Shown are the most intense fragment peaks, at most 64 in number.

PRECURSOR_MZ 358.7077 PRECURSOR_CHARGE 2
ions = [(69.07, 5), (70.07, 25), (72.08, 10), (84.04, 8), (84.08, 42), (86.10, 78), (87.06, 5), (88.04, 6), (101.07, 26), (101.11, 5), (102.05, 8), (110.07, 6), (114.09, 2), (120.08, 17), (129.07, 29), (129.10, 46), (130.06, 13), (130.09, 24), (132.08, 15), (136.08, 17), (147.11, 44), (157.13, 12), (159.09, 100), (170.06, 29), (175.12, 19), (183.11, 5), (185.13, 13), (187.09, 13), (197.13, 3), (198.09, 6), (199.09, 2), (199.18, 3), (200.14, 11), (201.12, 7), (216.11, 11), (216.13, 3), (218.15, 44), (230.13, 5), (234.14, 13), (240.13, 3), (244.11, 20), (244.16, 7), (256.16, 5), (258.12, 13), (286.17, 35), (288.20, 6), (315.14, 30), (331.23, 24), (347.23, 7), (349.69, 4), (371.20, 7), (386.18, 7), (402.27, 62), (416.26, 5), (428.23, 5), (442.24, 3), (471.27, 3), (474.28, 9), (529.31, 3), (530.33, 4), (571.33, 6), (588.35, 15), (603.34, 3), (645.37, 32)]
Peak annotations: immonium W at 159.09, immonium L/I at 86.10, y4 at 402.27, y1-H2O at 129.10, y2 at 218.15, y1 at 147.11, immonium K-NH3 at 84.08, y5-NH3²⁺ at 286.17, y6 at 645.37, b3 at 315.14, b2 at 129.07, a2 at 101.07, y1-NH3 at 130.09, y3 at 331.23, int. GW at 244.11, y5 at 588.35, int. WA at 258.12, int. AL at 185.13, int. AL-CO at 157.13, y2-H2O at 200.14, int. GW-CO at 216.11, y2-NH3 at 201.12, b4 at 386.18, int. ALA at 256.16, int. WA-CO at 230.13, int. GWAL at 428.23, immonium K at 101.11, int. WALA at 442.24
Proposed peptide: AGWALAK [confident, 99%]
PTMs: none; Formula: C34H53N9O8; Theoretical neutral mass: 715.4017 Da; Error: -1.2 ppm; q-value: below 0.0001; Protein: ATP8 (F8R4Y9)

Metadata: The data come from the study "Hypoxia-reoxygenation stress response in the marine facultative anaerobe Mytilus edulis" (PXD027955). The material is from Mytilus edulis. Sample details: material: digestive gland mitochondria; extract: phosphoprotein enrichment; treatment: hypoxia-reoxygenation (10 min anoxia, 15 min reoxygenation). The proteins had been digested by trypsin. Acquired on Q Exactive.